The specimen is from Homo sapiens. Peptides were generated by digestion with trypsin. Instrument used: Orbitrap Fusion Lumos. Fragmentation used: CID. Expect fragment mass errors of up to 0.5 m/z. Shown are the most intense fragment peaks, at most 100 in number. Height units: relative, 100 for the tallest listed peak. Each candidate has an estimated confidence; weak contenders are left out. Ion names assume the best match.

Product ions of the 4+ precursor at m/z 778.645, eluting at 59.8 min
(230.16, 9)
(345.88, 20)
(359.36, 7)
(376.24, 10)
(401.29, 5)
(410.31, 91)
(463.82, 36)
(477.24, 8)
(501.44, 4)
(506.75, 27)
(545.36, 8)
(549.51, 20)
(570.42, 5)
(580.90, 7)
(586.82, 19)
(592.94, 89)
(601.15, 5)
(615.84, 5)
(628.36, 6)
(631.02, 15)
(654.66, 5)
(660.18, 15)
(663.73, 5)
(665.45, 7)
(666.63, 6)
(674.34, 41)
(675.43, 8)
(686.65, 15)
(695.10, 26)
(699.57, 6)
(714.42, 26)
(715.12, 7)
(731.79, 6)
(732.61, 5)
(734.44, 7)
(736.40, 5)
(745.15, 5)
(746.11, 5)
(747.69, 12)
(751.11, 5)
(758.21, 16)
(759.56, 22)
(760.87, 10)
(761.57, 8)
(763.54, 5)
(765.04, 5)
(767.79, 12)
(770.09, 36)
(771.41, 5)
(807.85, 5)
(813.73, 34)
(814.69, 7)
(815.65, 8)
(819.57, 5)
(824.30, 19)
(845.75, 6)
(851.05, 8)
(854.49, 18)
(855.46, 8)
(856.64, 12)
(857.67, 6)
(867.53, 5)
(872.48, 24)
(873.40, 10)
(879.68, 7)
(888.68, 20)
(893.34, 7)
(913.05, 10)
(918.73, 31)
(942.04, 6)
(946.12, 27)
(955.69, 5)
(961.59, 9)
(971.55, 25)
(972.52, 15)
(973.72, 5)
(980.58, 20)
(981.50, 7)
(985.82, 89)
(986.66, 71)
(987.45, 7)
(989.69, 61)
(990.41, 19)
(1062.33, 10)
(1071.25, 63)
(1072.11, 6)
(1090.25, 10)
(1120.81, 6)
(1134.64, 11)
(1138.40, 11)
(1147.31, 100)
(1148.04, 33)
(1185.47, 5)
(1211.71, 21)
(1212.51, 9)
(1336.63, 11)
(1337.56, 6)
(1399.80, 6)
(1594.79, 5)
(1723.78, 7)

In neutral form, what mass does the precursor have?
Applying (m/z − 1.00728) × 4 yields 3110.551 Da.

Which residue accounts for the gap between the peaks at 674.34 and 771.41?
Gap of 97.07 observed, consistent with residue mass 97.05 for proline (P).

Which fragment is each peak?
345.88 y4 2+ | 376.24 y1 | 410.31 y5 2+ | 545.36 b3 | 592.94 y11 3+ | 660.18 y13 3+ or b10-H2O 2+ | 674.34 b4 | 675.43 b4 M+1 | 695.10 y8 2+ | 714.42 y14 3+ | 747.69 y15 3+ | 759.56 y9 2+ | 771.41 b5 | 813.73 y17 3+ | 819.57 y5 | 824.30 y10 2+ | 854.49 b6-H2O | 855.46 b6-H2O M+1 | 856.64 y18 3+ | 872.48 b6 | 873.40 b6 M+1 | 888.68 y11 2+ | 918.73 y20 3+ | 946.12 y12 2+ | 971.55 b7 | 972.52 b7 M+1 | 980.58 y13-H2O 2+ | 989.69 y13 2+ | 1071.25 y14 2+ | 1120.81 y15 2+ | 1134.64 b8 | 1147.31 b16 2+ | 1211.71 b17 2+ | 1336.63 b10 | 1337.56 b10 M+1 | 1594.79 b12 | 1723.78 b13

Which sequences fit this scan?
1. [+229.1629]-EGEEPTVYSDEEEPK[+229.1629]DESARK[+229.1629] (confidence 99%)

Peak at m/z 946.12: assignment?
The ion y12 2+ gives the peak at m/z 946.12; it corresponds to the last 12 residues (DEEEPKDESARK), charge 2+.

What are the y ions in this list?
y1, y4, y5, y8, y9, y10, y11, y12, y13, y14, y15, y17, y18 and y20.

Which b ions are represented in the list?
b3, b4, b5, b6, b7, b8, b10, b12, b13, b16 and b17.